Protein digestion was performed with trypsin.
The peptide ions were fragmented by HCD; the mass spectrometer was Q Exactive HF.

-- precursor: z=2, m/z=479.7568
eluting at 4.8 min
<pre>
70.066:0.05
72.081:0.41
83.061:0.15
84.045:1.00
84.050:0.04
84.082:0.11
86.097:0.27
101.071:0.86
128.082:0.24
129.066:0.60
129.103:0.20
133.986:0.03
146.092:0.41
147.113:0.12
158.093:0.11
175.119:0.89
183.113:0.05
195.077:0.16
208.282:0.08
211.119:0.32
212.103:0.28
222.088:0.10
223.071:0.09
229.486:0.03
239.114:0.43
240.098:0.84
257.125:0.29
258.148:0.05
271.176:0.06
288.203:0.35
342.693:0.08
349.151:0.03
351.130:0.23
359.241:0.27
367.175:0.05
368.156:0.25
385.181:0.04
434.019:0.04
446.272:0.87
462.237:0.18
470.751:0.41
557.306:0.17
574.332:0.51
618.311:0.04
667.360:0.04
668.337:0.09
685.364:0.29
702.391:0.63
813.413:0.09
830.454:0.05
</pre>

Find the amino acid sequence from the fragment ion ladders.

The precursor ion at m/z 479.7568 carries charge 2+, so its neutral mass is 957.499 Da.

y series from the C-terminal end, starting value H2O + H+ (19.018):
y1 175.119: +156.101 = R
y2 288.203: +113.084 = L/I
y3 359.241: +71.038 = A
y4 446.272: +87.031 = S
y5 574.332: +128.060 = Q
y6 702.391: +128.059 = Q
y7 830.454: +128.063 = Q
From: last y ion; to: whole peptide (MH+); difference: 128.05 = Q

b series read N-terminus first; origin at a proton (1.007):
b2 257.125: +256.118 = maybe Q + Q
b3 385.181: +128.056 = Q

The peptide matched here is QQQQSALR; its mass is calculated as 957.499 Da. The ladders do not distinguish L from I.

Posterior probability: 99%
Fragment annotation: 84.05 = immonium Q-17, 175.12 = y1, 446.27 = y4, 101.07 = a1, 240.10 = b2-17, 702.39 = y6, 574.33 = y5, 239.11 = b2-18, 470.75 = parent-18^2, 288.20 = y2, 685.36 = y6-17, 257.13 = b2, 86.10 = immonium L/I, 359.24 = y3, 368.16 = b3-17, 557.31 = y5-17, 158.09 = y1-17, 813.41 = y7-17, 342.69 = y6-18^2, 271.18 = y2-17, 830.45 = y7, 367.18 = b3-18, 385.18 = b3